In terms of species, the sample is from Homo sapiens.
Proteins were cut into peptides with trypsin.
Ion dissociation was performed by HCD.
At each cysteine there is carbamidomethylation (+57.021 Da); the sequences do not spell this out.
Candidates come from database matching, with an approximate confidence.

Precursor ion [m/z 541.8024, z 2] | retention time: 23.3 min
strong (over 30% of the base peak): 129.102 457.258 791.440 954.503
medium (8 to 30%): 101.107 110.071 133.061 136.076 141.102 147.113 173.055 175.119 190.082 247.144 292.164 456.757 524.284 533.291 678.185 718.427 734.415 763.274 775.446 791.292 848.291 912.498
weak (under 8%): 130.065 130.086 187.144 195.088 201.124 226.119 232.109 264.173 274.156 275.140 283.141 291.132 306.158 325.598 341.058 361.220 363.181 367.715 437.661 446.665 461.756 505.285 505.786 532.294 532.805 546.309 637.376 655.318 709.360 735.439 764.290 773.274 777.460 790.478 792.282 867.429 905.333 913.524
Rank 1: KYGPIYSVR
How sure: 0.99
Not ruled out: none
Chemical formula: C51H79N13O13 | Precursor mass error: -1.6 ppm | Share of listed intensity explained: 38% | Cleavages seen: 7 of 8 | From protein: Steroid 17-alpha-hydroxylase/17,20 lyase (CYP17A1, P05093) | Protein's organism: Homo sapiens | Stretches of unproven order: S7-V8
Fragment assignments:
175.119,y1+
361.220,y3+
524.284,y4+
637.376,y5+
734.415,y6+
367.715,y6++
791.440,y7+
954.503,y8+
292.164,b2+
274.156,b2-H2O+
275.140,b2-NH3+
101.107,a1+
264.173,a2+
532.805,prec-H2O++
533.291,prec-NH3++
136.076,Imm-Y